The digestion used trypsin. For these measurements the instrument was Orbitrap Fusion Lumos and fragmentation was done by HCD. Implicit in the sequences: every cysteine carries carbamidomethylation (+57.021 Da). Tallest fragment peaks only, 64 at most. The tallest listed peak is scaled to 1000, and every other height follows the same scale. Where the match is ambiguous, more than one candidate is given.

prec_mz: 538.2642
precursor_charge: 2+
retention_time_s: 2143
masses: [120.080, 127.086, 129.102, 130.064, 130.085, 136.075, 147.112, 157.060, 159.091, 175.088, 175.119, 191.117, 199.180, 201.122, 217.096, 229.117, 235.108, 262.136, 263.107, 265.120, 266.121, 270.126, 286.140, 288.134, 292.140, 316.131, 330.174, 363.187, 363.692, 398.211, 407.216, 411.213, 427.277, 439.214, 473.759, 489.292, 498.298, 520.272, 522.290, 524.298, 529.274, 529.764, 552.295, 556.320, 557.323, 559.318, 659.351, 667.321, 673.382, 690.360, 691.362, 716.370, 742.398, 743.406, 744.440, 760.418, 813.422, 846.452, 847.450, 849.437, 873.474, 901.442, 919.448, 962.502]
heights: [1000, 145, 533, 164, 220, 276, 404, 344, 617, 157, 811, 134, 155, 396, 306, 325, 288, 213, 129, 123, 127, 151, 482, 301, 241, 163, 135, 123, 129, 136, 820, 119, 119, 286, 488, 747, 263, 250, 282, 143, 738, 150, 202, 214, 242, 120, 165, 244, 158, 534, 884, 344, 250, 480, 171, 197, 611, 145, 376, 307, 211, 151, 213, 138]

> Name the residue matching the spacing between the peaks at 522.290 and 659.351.
The residue matching the gap of 137.061 is histidine (H), residue mass 137.059.

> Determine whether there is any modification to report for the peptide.
No reportable modification.

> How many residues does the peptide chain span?
Residue count: 9.

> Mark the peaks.
147.11 is y1 +K; 262.14 is y2 +D; 522.29 is y4 +FL; 659.35 is y5 +H; 330.17 is y5++; 716.37 is y6 +G; 813.42 is y7 +P; 407.22 is y7++; 129.10 is y1-H2O; 130.09 is y1-NH3; 398.21 is y7-H2O++; 235.11 is a2; 292.14 is internal-PGH; 667.32 is internal-PGHFLD; 120.08 is Imm-F

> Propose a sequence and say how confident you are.
FDPGHFLDK
Confidence: 99%

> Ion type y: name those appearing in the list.
y1, y2, y4, y5, y6 and y7.

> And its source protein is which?
Cytochrome P450 2C44 (Cyp2c23, E9Q5K4), residues 411 to 419.

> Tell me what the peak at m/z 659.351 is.
The ion observed at m/z 659.351 is y5. It represents the last 5 residues (HFLDK), charge 1+.